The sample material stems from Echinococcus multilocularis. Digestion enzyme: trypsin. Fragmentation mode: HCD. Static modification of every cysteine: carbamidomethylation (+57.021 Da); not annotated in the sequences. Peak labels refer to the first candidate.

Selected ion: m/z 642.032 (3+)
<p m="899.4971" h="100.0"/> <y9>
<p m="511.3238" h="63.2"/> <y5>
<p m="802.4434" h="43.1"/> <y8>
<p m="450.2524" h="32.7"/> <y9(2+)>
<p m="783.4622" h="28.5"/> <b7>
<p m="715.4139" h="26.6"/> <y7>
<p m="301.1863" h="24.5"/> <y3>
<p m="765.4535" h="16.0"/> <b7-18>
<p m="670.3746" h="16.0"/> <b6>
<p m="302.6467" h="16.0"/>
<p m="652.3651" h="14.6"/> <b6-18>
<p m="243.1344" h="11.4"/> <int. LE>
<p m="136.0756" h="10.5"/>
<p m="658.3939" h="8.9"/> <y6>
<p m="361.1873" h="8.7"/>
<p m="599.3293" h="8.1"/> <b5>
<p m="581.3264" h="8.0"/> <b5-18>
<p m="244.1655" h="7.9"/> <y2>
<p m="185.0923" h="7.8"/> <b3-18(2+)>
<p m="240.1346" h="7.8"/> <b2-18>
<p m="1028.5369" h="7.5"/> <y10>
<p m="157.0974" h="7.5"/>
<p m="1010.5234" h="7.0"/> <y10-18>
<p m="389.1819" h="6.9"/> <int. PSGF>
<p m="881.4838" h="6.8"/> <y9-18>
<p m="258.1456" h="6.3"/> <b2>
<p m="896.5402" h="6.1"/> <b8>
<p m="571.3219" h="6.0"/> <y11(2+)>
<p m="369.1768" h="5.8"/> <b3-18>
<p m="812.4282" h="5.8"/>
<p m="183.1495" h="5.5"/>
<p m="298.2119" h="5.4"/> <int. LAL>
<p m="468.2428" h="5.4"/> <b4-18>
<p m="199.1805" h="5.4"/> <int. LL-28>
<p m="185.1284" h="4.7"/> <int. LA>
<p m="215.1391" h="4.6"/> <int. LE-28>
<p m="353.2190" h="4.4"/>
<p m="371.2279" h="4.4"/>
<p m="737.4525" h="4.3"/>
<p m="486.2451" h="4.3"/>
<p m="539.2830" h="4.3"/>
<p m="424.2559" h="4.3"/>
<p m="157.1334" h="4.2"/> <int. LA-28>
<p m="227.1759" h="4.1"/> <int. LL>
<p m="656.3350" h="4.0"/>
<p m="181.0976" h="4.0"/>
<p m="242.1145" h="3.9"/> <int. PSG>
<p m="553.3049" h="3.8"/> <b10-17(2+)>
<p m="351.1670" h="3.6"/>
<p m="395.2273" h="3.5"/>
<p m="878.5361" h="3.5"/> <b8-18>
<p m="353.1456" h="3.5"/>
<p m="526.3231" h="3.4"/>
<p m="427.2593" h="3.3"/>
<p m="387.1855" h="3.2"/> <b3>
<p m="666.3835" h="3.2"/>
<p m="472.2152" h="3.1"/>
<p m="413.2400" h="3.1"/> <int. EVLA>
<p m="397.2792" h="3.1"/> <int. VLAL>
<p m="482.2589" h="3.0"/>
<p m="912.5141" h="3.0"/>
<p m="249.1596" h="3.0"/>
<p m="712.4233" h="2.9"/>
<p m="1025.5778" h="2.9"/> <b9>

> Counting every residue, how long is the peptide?
It contains 18 residues.

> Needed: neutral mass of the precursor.
That works out to 1923.074 Da: (m/z − 1.00728) × 3.

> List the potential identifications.
EKEVLALLEPSGFPIGPK
Conf.: secure
Other candidates: none